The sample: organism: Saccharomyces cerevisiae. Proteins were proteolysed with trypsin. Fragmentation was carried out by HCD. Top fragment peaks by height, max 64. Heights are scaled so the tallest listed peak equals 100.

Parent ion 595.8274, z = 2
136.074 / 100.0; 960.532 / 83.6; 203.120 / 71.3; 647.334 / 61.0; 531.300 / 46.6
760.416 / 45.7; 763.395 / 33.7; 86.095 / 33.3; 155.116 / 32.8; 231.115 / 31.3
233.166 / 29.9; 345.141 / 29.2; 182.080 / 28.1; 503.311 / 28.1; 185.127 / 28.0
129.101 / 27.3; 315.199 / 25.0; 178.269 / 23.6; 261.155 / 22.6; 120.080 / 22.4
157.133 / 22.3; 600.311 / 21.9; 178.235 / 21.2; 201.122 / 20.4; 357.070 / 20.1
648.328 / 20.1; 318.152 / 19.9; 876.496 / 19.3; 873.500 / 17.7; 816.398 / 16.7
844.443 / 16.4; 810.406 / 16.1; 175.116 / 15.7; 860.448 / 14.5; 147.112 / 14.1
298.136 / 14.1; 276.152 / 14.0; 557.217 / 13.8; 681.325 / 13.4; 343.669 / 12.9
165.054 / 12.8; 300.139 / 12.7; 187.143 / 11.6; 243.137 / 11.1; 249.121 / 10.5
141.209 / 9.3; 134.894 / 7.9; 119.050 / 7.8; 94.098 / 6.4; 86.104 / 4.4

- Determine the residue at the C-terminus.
  Lysine, K.

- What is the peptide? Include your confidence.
  VMSLLGTIDNK
ID confidence: 99%

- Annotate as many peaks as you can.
  y1 +K = 147.112 | y2 +N = 261.155 | y6 = 647.334 | y7 +L = 760.416 | y8 +L = 873.500 | y9 +S = 960.532 | b2 +VM = 231.115 | y1-H2O = 129.101 | b3-H2O = 300.139 | a2 = 203.120 | Imm-L/I = 86.095

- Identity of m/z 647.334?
  For m/z 647.334, the assignment is y6: the last 6 residues (GTIDNK), charge 1+.

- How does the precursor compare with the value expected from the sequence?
  Theoretical m/z 595.8261; mass error +2.2 ppm.